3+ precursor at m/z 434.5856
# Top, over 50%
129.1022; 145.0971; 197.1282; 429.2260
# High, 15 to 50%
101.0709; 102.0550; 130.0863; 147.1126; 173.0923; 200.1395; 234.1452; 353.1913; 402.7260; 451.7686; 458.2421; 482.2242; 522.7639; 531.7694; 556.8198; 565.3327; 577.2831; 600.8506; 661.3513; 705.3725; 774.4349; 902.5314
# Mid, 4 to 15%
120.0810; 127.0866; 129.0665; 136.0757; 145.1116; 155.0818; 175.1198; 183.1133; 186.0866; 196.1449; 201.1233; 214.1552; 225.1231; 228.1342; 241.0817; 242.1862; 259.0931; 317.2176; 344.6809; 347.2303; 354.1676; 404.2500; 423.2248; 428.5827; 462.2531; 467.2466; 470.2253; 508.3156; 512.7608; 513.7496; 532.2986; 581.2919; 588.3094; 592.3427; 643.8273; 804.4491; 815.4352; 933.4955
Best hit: TANLKLEQSGIK, 99%
Mods: none
Molecular formula: C56H100N16O19
Precursor error: -0.1 ppm
Explained intensity: 50%
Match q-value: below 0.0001
Annotated peaks:
ion	m/z
imm. Q	101.0709
imm. E	102.0550
y1-H2O	129.1022
y1-NH3	130.0863
a2	145.0971
y1	147.1126
b2-H2O	155.0818
b2	173.0923
y2-H2O	242.1862
y3	317.2176
y4	404.2500
p-H2O^3	428.5827
y8^2	451.7686
y9^2	508.3156
y10-NH3^2	556.8198
y10^2	565.3327
y11-NH3^2	592.3427
y11^2	600.8506
y6	661.3513
y7	774.4349
y8	902.5314
Likely also present: QLEEVKDDLSK (3+), giving y2 234.1452, y3 347.2303, y4 462.2531, y5 577.2831, y6 705.3725, y7 804.4491

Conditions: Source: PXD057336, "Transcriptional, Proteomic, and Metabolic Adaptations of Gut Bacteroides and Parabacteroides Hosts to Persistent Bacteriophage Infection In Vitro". Proteins were proteolysed with trypsin. MS/MS on Orbitrap Exploris 480, fragmentation by HCD.